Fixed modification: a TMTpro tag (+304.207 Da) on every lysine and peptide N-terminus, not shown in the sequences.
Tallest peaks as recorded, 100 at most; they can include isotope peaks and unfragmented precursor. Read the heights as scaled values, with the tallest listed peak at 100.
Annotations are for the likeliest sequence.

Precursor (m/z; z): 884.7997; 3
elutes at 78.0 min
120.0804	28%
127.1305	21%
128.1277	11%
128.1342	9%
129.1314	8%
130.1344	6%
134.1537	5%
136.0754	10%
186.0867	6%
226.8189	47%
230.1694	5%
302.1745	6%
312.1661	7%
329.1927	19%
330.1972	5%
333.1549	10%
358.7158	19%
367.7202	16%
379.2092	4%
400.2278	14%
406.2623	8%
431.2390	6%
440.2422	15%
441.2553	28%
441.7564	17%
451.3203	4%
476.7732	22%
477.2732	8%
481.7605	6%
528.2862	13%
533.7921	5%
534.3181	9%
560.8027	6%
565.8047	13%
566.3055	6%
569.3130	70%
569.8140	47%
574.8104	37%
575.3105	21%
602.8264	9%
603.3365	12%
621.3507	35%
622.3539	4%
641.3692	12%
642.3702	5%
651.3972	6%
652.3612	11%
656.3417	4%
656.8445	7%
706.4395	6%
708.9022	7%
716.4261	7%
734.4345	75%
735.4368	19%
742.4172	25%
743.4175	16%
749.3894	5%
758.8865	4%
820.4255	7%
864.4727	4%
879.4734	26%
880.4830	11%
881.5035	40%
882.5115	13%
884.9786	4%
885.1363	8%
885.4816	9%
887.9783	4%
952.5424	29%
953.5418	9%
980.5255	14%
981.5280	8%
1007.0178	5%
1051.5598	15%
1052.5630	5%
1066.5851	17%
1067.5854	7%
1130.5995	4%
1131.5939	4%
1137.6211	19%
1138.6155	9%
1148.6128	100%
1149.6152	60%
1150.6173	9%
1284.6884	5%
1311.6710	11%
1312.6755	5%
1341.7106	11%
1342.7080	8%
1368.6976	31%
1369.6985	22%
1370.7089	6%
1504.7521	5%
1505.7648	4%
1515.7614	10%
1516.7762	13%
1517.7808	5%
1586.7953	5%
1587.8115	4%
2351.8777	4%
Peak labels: y3 at 329.1927; y4 at 400.2278; y5 at 528.2862; y6 at 641.3692; y7 at 742.4172; y8 at 879.4734; y8++ at 440.2422; y9 at 980.5255; y10 at 1051.5598; y11 at 1148.6128; y11++ at 574.8104; y12 at 1311.6710; y12++ at 656.3417; y13 at 1368.6976; y14 at 1515.7614; y15 at 1586.7953; b1 at 406.2623; b2 at 534.3181; b3 at 621.3507; b4 at 734.4345; b5 at 881.5035; b6 at 952.5424; b7 at 1066.5851; b8 at 1137.6211; b9 at 1284.6884; b10 at 1341.7106; y3-NH3 at 312.1661; y8-H2O++ at 431.2390; y9-H2O++ at 481.7605; y11-H2O at 1130.5995; y11-NH3 at 1131.5939; y11-H2O++ at 565.8047; y14-H2O++ at 749.3894; b3-H2O at 603.3365; b4-H2O at 716.4261; b5-NH3 at 864.4727; a4 at 706.4395; internal AN at 186.0867; internal FAN at 333.1549; immonium F at 120.0804; immonium Y at 136.0754; tag reporter at 127.1305; tag reporter at 128.1277; tag reporter at 128.1342; tag reporter at 129.1314; tag reporter at 130.1344; tag reporter at 134.1537; y3 M+1 at 330.1972; y11-H2O++ M+1 at 566.3055; y11++ M+1 at 575.3105; b3 M+1 at 622.3539; y6 M+1 at 642.3702; b4 M+1 at 735.4368; y7 M+1 at 743.4175; y8 M+1 at 880.4830; b5 M+1 at 882.5115; b6 M+1 at 953.5418; y9 M+1 at 981.5280; y10 M+1 at 1052.5630; b7 M+1 at 1067.5854; b8 M+1 at 1138.6155; y11 M+1 at 1149.6152; y11 M+2 at 1150.6173; y12 M+1 at 1312.6755; b10 M+1 at 1342.7080; y13 M+1 at 1369.6985; y13 M+2 at 1370.7089; y14 M+1 at 1516.7762; y14 M+2 at 1517.7808; y15 M+1 at 1587.8115
Possible sequences:
1. TQSLFANAFGYPATHTIQAPGR: high, 99%
Formula: C114[13C]7H183N31[15N]2O34; Precursor error: -0.3 ppm; Matched intensity: 73%; Backbone bonds with an ion: 19 of 21; Neutral mass: 2651.377 Da; Order taken from the database: P20-R22

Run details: Proteolysis was carried out with trypsin. MS/MS acquired on Orbitrap Fusion Lumos.